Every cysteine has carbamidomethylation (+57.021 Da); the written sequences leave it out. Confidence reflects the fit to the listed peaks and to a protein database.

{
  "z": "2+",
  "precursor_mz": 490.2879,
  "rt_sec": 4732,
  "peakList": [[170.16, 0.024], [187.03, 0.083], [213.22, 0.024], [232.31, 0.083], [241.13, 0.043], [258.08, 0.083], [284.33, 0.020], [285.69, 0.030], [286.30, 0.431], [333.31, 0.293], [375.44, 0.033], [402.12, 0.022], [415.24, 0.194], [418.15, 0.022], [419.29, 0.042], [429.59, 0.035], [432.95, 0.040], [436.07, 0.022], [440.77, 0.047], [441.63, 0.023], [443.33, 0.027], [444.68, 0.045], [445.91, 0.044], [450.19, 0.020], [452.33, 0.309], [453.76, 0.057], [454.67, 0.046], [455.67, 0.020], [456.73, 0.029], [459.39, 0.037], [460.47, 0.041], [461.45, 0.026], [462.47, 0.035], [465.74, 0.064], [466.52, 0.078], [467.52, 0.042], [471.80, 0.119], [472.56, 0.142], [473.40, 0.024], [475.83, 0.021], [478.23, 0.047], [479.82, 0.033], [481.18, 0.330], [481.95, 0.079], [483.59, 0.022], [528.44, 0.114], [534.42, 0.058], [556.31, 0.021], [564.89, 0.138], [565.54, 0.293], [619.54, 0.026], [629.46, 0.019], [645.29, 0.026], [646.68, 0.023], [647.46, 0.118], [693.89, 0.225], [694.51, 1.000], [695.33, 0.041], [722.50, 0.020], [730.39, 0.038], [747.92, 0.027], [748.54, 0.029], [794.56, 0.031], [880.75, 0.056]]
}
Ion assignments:
mz,ion
565.54,y4
794.56,y6 +TK
415.24,b4
481.18,prec-18^2+
Likeliest peptide: NATKYKVR
Probability: 95%
Next best: none close
Monoisotopic mass: 978.5611 Da | Precursor mass error: +0.2 ppm | Bond coverage: 2 of 7 | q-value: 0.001 | Source protein: Homothallic switching endonuclease (HO, P09932) | Position in protein: 103-110 | Neutral mass: 978.561 Da | Order not fixed by the main ion series: N1-A2, T3-K4, Y5-R8

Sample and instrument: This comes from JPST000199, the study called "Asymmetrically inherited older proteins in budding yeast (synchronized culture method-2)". This one is from Saccharomyces cerevisiae. Experimental condition: run type: fraction series; material: mother cells; time: one synchronized cell cycle from virgin G1 cells; fraction: 11. The proteins underwent trypsin digestion. MS used: LTQ Orbitrap. Fragment m/z values are accurate only to about 0.5.